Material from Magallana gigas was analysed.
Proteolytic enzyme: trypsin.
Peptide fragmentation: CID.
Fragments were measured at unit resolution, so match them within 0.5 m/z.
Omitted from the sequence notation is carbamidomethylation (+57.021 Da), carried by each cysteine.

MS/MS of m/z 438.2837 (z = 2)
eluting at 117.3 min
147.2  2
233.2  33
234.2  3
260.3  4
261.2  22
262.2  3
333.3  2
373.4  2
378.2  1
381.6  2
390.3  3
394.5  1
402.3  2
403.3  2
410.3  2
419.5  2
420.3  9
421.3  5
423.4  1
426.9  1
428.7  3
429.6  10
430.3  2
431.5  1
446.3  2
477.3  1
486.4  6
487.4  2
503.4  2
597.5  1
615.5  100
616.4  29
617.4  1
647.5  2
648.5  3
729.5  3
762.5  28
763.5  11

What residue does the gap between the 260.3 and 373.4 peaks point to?
The gap equals 113.1 and corresponds to leucine or isoleucine (L/I), which has a residue mass of 113.1.

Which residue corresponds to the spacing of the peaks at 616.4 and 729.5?
The residue matching the gap of 113.1 is leucine or isoleucine (L/I), residue mass 113.1.

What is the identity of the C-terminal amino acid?
It is lysine (K).

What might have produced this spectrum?
FLELLIK (0.98)

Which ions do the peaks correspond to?
| m/z | ion |
|---|---|
| 233.2 | a2 |
| 260.3 | y2 |
| 261.2 | b2 |
| 373.4 | y3 |
| 390.3 | b3 |
| 429.6 | prec-H2O++ |
| 486.4 | y4 |
| 487.4 | y4 isotope |
| 503.4 | b4 |
| 615.5 | y5 |
| 616.4 | b5 |
| 617.4 | b5 isotope |
| 729.5 | b6 |

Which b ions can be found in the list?
b2, b3, b4, b5 and b6.

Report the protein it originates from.
Golgi-specific brefeldin A-resistance guanine nucleotide exchange factor 1 (CGI_10013547, K1PI78), residues 1197 to 1203; it is shared, with other genes numbering 5.

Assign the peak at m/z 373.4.
mz=373.4; ion=y3; description=the last 3 residues (LIK), charge 1+

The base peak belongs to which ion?
m/z 615.5 is assigned as y5, that is, the last 5 residues (ELLIK), charge 1+.